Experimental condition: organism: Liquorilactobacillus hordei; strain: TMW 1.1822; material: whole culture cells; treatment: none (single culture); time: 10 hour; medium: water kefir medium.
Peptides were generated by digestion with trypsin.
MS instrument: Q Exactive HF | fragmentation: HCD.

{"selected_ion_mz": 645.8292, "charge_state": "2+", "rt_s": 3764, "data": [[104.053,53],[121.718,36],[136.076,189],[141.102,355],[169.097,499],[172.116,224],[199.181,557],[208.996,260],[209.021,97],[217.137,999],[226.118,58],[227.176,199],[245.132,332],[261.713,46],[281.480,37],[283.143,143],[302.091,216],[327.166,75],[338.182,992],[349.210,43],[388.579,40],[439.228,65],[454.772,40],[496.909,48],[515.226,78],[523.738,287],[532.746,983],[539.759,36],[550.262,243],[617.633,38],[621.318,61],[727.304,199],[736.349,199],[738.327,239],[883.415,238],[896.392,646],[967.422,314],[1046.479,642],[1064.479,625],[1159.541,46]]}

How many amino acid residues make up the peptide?
It contains 12 residues.

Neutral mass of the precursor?
With 1.00728 as the proton mass, (m/z − 1.00728) × 2 = 1289.644 Da.

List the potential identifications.
- IIPAGTGMPDYR [99%]

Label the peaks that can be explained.
104.053 -> imm. M | 136.076 -> imm. Y | 141.102 -> int PA-CO | 169.097 -> int PA | 199.181 -> a2 | 226.118 -> int PAG | 227.176 -> b2 | 327.166 -> int PAGT | 338.182 -> y2 | 515.226 -> int PAGTGM | 523.738 -> y10-H2O^2 | 532.746 -> y10^2 | 550.262 -> y4 | 738.327 -> y6 | 896.392 -> y8 | 967.422 -> y9 | 1046.479 -> y10-H2O | 1064.479 -> y10

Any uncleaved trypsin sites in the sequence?
No, none.

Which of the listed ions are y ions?
y2, y4, y6, y8, y9 and y10.

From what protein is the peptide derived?
DNA-directed RNA polymerase subunit beta' (rpoC, A0A3Q8CS41, Liquorilactobacillus hordei), residues 1173 to 1184.